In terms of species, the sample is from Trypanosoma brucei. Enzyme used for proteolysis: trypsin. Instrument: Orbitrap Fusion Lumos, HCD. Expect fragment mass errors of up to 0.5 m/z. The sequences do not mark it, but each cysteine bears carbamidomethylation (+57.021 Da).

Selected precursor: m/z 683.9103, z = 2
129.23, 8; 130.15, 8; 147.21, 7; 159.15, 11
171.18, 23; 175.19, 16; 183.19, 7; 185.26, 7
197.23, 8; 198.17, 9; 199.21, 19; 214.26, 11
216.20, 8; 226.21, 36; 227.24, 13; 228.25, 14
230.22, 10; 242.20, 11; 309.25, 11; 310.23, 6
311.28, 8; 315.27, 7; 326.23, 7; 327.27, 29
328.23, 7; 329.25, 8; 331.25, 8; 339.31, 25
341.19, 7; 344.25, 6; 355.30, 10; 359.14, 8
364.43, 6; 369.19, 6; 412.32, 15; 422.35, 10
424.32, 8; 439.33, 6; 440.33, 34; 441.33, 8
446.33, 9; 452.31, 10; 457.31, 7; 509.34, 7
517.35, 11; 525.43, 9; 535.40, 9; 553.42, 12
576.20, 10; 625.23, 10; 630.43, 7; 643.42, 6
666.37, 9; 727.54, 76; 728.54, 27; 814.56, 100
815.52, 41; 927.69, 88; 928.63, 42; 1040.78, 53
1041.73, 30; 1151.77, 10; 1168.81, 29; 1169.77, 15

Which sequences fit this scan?
#1 TPQLLSPLASALR (confidence 99%)

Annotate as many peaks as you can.
- y8, 814.56
- y9, 927.69
- y7, 727.54
- y10, 1040.78
- y9 iso1, 928.63
- y8 iso1, 815.52
- b4, 440.33
- y10 iso1, 1041.73
- b3, 327.27
- y11, 1168.81
- y7 iso1, 728.54
- a2, 171.18
- b2, 199.21
- y1, 175.19
- y11 iso1, 1169.77
- a4, 412.32
- b5, 553.42
- y5, 517.35
- b3-H2O, 309.25
- y11-NH3, 1151.77
- b4-H2O, 422.35
- a5, 525.43
- b5-H2O, 535.40
- y4, 446.33
- b4 iso1, 441.33
- y6, 630.43
- y7++, 364.43

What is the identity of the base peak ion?
The signal at m/z 814.56 is annotated y8: the last 8 residues (SPLASALR), charge 1+.

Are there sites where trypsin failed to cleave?
No.